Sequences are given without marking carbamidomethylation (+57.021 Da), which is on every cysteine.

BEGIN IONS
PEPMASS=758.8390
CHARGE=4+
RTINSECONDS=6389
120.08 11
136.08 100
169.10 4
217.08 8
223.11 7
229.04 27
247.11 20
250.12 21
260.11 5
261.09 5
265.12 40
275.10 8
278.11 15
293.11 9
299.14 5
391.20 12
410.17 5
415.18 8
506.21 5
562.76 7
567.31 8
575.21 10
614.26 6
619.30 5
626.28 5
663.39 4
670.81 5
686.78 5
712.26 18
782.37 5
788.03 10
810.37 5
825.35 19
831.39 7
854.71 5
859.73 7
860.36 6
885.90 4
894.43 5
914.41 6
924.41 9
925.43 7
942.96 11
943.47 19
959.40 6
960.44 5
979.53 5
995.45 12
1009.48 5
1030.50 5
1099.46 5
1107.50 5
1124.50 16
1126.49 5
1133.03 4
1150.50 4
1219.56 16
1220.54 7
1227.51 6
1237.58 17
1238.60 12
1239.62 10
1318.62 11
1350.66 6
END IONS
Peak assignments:
| m/z | ion |
|---|---|
| 278.11 | y2+ |
| 415.18 | y3+ |
| 575.21 | y4+ |
| 712.26 | y5+ |
| 825.35 | y6+ |
| 924.41 | y7+ |
| 995.45 | y8+ |
| 1124.50 | y9+ |
| 562.76 | y9++ |
| 1237.58 | y10+ |
| 619.30 | y10++ |
| 1350.66 | y11+ |
| 859.73 | y22+++ |
| 293.11 | b2+ |
| 260.11 | y2-H2O+ |
| 261.09 | y2-NH3+ |
| 1219.56 | y10-H2O+ |
| 1220.54 | y10-NH3+ |
| 275.10 | b2-H2O+ |
| 265.12 | a2+ |
| 217.08 | internal SE |
| 136.08 | immonium Y |
Rank 1: EYYSEADASHCIQQILEAVLHCHQM, 99%
PTMs: only the fixed ones | Molecular formula: C129H194N36O43S3 | Calculated mass: 3031.3263 Da | Precursor mass error: +0.2 ppm | Backbone bonds with an ion: 12 of 24 | Observed mass: 3031.327 Da

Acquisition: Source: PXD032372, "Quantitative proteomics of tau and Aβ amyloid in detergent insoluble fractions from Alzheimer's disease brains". The sample was prepared from Homo sapiens. Experimental condition: material: frontal cortex; clinical group: Alzheimer's disease. Enzyme used for proteolysis: trypsin. The peptide ions were fragmented by HCD; the mass spectrometer was Orbitrap Eclipse.